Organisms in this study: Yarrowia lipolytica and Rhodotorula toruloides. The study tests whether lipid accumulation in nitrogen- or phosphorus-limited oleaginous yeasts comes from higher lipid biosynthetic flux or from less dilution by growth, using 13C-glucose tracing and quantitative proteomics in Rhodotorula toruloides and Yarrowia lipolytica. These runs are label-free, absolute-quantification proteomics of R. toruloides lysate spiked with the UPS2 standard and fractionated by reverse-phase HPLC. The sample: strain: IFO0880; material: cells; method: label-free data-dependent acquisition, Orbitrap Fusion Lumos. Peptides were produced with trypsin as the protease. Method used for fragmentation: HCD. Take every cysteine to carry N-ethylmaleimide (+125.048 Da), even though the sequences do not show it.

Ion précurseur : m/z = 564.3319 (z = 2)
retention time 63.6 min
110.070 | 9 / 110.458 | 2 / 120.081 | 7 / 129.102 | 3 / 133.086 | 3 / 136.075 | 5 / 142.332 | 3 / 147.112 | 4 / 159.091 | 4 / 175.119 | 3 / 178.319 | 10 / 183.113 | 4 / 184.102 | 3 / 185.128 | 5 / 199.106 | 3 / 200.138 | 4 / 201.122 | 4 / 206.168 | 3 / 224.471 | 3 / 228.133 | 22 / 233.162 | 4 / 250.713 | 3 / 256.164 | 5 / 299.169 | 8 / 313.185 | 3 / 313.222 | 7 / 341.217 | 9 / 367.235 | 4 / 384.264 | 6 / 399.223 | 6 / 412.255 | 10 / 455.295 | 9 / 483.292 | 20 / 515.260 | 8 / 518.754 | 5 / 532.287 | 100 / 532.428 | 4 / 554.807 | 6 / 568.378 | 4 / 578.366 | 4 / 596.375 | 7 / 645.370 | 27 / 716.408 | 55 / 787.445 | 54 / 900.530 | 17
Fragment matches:
136.08: immonium Y
175.12: y1
185.13: internal LA
200.14: a3
228.13: b3
256.16: internal LAA
313.22: a4
341.22: b4
412.26: b5
455.30: a6
483.29: b6
515.26: y4-NH3
532.29: y4
568.38: a7
578.37: b7-H2O
596.38: b7
645.37: y5
716.41: y6
787.45: y7
900.53: y8
Top candidate: AGVLAALPPYR
Reliability: very strong, 99%
Modified residues: none | Formula: C53H86N14O13 | Calculated mass: 1126.6499 Da | Precursor mass error: -0.6 ppm | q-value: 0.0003 | Protein match: BY PROTMAP: gi|472587693|gb|EMS25189.1| DNA polymerase phi subunit [Rhodosporidium toruloides NP11] gi|647398750|emb|CDR42965.1| RHTO0S07e05952g1_1 [Rhodosporidium toruloides] (FGENESH: predicted gene_7.177, A0A0K3CL55) | Residues: 1084-1094 | Organism: Rhodotorula toruloides | Precursor neutral mass: 1126.649 Da | Residues whose order the peaks leave open: A1-V3, P8-Y10